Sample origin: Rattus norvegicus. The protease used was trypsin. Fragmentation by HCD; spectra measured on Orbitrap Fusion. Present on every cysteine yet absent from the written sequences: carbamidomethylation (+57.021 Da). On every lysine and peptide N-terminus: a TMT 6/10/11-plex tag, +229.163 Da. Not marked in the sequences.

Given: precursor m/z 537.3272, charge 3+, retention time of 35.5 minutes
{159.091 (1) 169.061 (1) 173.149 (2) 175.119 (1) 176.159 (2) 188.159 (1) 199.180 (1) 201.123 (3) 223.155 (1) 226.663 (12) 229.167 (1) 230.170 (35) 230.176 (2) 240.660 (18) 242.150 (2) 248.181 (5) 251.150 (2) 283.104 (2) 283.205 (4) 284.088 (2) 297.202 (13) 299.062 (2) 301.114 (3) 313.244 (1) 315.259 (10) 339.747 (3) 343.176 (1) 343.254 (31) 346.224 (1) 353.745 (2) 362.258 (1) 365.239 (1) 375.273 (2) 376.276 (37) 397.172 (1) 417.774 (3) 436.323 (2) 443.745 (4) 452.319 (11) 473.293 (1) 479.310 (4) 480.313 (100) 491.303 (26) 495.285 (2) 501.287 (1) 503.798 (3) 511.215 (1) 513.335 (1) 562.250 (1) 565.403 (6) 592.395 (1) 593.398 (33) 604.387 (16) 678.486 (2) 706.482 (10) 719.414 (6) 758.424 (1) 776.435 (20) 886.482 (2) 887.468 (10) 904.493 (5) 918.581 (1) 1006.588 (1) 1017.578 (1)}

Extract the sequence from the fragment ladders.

Neutral mass 1608.960 Da (precursor m/z 537.3272, 3+).

y ions, from the C-terminus, starting at water plus a proton (19.018):
y1 376.276: +357.258 = K(+229.16)
y2 491.303: +115.027 = D
y3 604.387: +113.084 = L/I
y4 719.414: +115.027 = D
y5 776.435: +57.021 = G
y6 904.493: +128.058 = Q
y7 1017.578: +113.085 = L/I
End of the y ladder to MH+: 592.39 = an unassigned stretch

Stepping through the b ions from the N-terminus, beginning from a proton (1.007):
b1 343.254: +342.247 = L/I with the terminal +229.16
b2 480.313: +137.059 = H
b3 593.398: +113.085 = L/I
b4 706.482: +113.084 = L/I
b ion 1006.588: +300.106 = a gap that fits H + Y, or N + W (order open)
Final b -> MH+ less water: 585.37 = an unassigned stretch

IHLLQGDLDK, calculated mass 1608.960 Da, is the peptide that was matched. Note that the steps do not separate L from I.

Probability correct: 99%
Peak assignments: 376.276 (y1), 491.303 (y2), 604.387 (y3), 719.414 (y4), 776.435 (y5), 904.493 (y6), 1017.578 (y7), 343.254 (b1), 480.313 (b2), 240.660 (b2^2), 593.398 (b3), 297.202 (b3^2), 706.482 (b4), 353.745 (b4^2), 417.774 (b5^2), 1006.588 (b7), 503.798 (b7^2), 473.293 (y2-H2O), 758.424 (y5-H2O), 886.482 (y6-H2O), 887.468 (y6-NH3), 443.745 (y6-H2O^2), 495.285 (b7-NH3^2), 315.259 (a1), 452.319 (a2), 565.403 (a3), 678.486 (a4), 223.155 (internal HL-CO), 242.150 (internal LQ), 251.150 (internal HL), 301.114 (internal QGD), 230.170 (intact tag)